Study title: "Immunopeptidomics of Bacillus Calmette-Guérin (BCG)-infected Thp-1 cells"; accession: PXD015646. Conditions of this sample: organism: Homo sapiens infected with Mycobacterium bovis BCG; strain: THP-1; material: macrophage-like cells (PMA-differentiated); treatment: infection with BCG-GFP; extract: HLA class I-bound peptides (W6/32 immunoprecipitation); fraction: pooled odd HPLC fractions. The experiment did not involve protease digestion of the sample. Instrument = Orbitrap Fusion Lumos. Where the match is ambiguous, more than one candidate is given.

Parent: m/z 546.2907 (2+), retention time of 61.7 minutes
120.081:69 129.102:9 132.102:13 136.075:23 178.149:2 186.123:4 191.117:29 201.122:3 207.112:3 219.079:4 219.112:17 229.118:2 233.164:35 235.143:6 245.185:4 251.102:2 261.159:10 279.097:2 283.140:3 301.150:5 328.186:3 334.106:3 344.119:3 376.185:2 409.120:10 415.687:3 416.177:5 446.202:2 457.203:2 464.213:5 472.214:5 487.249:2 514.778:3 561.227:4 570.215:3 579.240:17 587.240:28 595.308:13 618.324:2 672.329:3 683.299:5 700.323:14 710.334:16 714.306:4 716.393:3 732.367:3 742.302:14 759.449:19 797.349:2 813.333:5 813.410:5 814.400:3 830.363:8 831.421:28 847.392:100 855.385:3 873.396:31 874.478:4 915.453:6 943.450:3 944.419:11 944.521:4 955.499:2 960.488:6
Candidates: {"FIDKNNDLL": 0.50, "FLDKNNDLL": 0.50}
Observed mass: 1090.567 Da
Assignments (top candidate):
ion	m/z
y1+	132.102
y2+	245.185
y6+	716.393
y7+	831.421
b2+	261.159
b3+	376.185
b5+	618.324
b6+	732.367
b7+	847.392
y7-H2O+	813.410
y7-NH3+	814.400
b4-NH3+	487.249
b5-NH3++	301.150
b7-NH3+	830.363
b7-NH3++	415.687
b8-NH3+	943.450
a2+	233.164
int ID-CO	201.122
int ID	229.118
int NND	344.119
int NNDL	457.203
int DKNN	472.214
F immonium	120.081
Likely also present: FAYDGKDYL/2 at m/z 546.26, with b2+ 219.112, y5+ 595.308, y6+ 710.334, b7+ 797.349, y7+ 873.396